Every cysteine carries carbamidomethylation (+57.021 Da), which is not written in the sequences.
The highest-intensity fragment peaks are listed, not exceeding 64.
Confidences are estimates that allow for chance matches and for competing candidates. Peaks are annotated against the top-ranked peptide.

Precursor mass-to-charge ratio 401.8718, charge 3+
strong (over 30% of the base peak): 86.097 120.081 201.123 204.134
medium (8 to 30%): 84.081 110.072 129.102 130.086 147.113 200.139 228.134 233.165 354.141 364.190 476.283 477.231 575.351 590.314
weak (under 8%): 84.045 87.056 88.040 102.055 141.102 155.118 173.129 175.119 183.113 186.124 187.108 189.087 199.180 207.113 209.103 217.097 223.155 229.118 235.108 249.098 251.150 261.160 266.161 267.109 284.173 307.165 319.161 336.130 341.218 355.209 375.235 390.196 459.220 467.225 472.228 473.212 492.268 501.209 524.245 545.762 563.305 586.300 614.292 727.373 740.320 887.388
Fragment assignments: [(147.113, "y1 +K"), (204.134, "y2 +G"), (319.161, "y3 +D"), (390.196, "y4 +A"), (590.314, "y6 +LS"), (472.228, "y9++ +SEH"), (545.762, "y10++ +F"), (261.160, "b2 +LF"), (477.231, "b4 +SE"), (614.292, "b5 +H"), (727.373, "b6 +L"), (364.190, "b6++"), (129.102, "y1-H2O"), (130.086, "y1-NH3"), (186.124, "y2-H2O"), (187.108, "y2-NH3"), (459.220, "b4-H2O"), (233.165, "a2"), (586.300, "a5"), (173.129, "LS-CO internal"), (183.113, "LS-H2O internal"), (201.123, "LS internal"), (207.113, "FS-CO internal"), (217.097, "FS-H2O internal"), (223.155, "HL-CO internal"), (235.108, "FS internal"), (249.098, "EH-H2O internal"), (251.150, "HL internal"), (267.109, "EH internal"), (336.130, "SEH-H2O internal"), (354.141, "SEH internal"), (467.225, "SEHL internal"), (501.209, "FSEH internal"), (84.045, "immonium E-H2O"), (84.081, "immonium K-NH3"), (86.097, "immonium L/I"), (88.040, "immonium D"), (102.055, "immonium E"), (110.072, "immonium H"), (120.081, "immonium F")]
Peptide: LFSEHLSADGK (0.99)
Theoretical neutral mass: 1202.5932 Da
Mass error: +0.3 ppm
Intensity explained: 78%
Backbone bonds with an ion: 9 of 10
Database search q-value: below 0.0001
From protein: DEP domain-containing protein (zgc:152951, A0A8C4DD34)
Protein positions: 251-261
Another precursor seems to contribute: NILLTNEQLAHAHK, charge 4, m/z 401.22; its peaks: b2 228.134, y2 284.173, b3 341.218, y3 355.209, y4 492.268, y5 563.305

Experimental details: The sample was sourced from Dicentrarchus labrax. European seabass juveniles were fed plant-based diets with four dietary methionine levels (0.77%, 1%, 1.36% and 1.66% w/w; 1% is the reference diet) for 85 days in triplicate tanks. Liver proteomes of three fish per tank (nine per diet) were compared by label-free shotgun proteomics to assess the hepatic response to methionine supplementation. The proteins had been digested by trypsin. These spectra were measured on Q Exactive.